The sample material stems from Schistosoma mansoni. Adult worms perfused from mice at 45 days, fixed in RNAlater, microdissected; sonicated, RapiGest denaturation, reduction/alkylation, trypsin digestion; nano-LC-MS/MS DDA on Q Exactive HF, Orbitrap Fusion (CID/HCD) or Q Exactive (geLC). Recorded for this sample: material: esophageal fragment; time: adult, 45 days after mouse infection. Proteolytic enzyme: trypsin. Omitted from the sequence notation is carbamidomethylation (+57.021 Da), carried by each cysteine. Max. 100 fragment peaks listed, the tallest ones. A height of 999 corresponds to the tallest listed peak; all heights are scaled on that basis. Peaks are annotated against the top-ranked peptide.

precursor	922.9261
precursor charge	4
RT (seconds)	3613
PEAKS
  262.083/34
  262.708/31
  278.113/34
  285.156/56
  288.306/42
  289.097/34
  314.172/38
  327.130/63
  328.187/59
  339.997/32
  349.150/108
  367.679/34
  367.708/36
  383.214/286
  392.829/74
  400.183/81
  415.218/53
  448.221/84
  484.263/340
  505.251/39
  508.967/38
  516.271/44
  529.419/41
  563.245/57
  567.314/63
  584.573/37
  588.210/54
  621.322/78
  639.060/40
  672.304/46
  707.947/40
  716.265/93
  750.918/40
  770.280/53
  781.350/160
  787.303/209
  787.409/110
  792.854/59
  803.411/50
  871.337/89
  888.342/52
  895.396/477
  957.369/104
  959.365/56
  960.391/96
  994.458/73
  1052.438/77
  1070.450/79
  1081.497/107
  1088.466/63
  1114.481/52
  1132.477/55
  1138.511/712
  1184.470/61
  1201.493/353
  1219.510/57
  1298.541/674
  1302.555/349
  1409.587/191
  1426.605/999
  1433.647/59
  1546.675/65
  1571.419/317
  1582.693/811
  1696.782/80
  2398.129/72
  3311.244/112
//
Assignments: 383.214 is y3 | 484.263 is y4 | 621.322 is y5 | 781.350 is y6 | 895.396 is y7 | 994.458 is y8 | 1081.497 is y9 | 1138.511 is y10 | 1298.541 is y11 | 1426.605 is y12 | 1582.693 is y14 | 672.304 is b6 | 960.391 is b8 | 1132.477 is b10 | 1219.510 is b11 | 1546.675 is b14 | 1409.587 is y12-NH3 | 1201.493 is b11-H2O | 278.113 is int. NY | 285.156 is int. VAN | 289.097 is int. CQ | 314.172 is int. VDV | 327.130 is int. PDN | 328.187 is int. LVD | 349.150 is int. ANY | 400.183 is int. DVAN | 415.218 is int. SLVD | 448.221 is int. VANY | 588.210 is int. PDNTC | 716.265 is int. PDNTCQ
Peptide: LMPDNTCQATSLVDVANYLGVQCGSVNCHTHAR
Confidence: secure
Theoretical neutral mass: 3687.6651 Da | Precursor error: +2.8 ppm | Matched intensity: 69% | Backbone bonds with an ion: 16 of 32 | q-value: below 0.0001 | Residues the ladder does not order: L1-T6, C7-Q8, A9-T10, L12-D14, V15-L19, G20-V21, H31-R33